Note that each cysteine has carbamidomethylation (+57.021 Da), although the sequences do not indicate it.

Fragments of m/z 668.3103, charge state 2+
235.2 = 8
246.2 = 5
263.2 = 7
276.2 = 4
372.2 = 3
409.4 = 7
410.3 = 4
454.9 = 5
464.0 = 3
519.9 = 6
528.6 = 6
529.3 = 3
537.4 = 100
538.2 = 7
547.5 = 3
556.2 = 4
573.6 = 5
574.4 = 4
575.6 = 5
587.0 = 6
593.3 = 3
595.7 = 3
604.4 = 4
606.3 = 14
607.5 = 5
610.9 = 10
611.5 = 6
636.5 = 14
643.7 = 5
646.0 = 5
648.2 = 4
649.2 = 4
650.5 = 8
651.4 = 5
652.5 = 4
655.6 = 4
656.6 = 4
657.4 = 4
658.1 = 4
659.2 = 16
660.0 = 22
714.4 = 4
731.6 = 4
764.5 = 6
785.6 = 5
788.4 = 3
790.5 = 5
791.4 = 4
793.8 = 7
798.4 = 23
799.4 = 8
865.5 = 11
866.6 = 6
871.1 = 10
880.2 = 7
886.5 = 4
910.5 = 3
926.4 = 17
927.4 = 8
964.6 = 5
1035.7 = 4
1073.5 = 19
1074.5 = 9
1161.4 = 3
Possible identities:
1. YVFQQNM[Oxidation]YAR: 0.99
Matched intensity: 44%; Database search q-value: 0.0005; Precursor neutral mass: 1334.606 Da; Order not fixed by the main ion series: Y1-V2, Q5-N6, A9-R10
Ions assigned:
235.2 = 8 [a2]
246.2 = 5 [y2]
263.2 = 7 [b2]
276.2 = 4 [unknown]
372.2 = 3 [unknown]
409.4 = 7 [y3]
410.3 = 4 [b3]
454.9 = 5 [unknown]
464.0 = 3 [unknown]
519.9 = 6 [unknown]
528.6 = 6 [unknown]
529.3 = 3 [unknown]
537.4 = 100 [y8(2+)]
538.2 = 7 [unknown]
547.5 = 3 [unknown]
556.2 = 4 [y4]
573.6 = 5 [unknown]
574.4 = 4 [unknown]
575.6 = 5 [unknown]
587.0 = 6 [unknown]
593.3 = 3 [unknown]
595.7 = 3 [unknown]
604.4 = 4 [unknown]
606.3 = 14 [unknown]
607.5 = 5 [unknown]
610.9 = 10 [unknown]
611.5 = 6 [unknown]
636.5 = 14 [unknown]
643.7 = 5 [unknown]
646.0 = 5 [unknown]
648.2 = 4 [unknown]
649.2 = 4 [unknown]
650.5 = 8 [unknown]
651.4 = 5 [unknown]
652.5 = 4 [unknown]
655.6 = 4 [unknown]
656.6 = 4 [unknown]
657.4 = 4 [unknown]
658.1 = 4 [unknown]
659.2 = 16 [parent-H2O(2+)]
660.0 = 22 [unknown]
714.4 = 4 [unknown]
731.6 = 4 [unknown]
764.5 = 6 [unknown]
785.6 = 5 [unknown]
788.4 = 3 [unknown]
790.5 = 5 [unknown]
791.4 = 4 [unknown]
793.8 = 7 [unknown]
798.4 = 23 [y6]
799.4 = 8 [y6 13C]
865.5 = 11 [unknown]
866.6 = 6 [unknown]
871.1 = 10 [unknown]
880.2 = 7 [unknown]
886.5 = 4 [unknown]
910.5 = 3 [unknown]
926.4 = 17 [y7]
927.4 = 8 [unknown]
964.6 = 5 [unknown]
1035.7 = 4 [unknown]
1073.5 = 19 [y8]
1074.5 = 9 [y8 13C]
1161.4 = 3 [unknown]

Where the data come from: The sample is from Magallana gigas. Sample details: material: gill mitochondria; extract: phosphoprotein-enriched mitochondrial proteins. Protein digestion was performed with trypsin. Expect fragment mass errors of up to 0.5 m/z.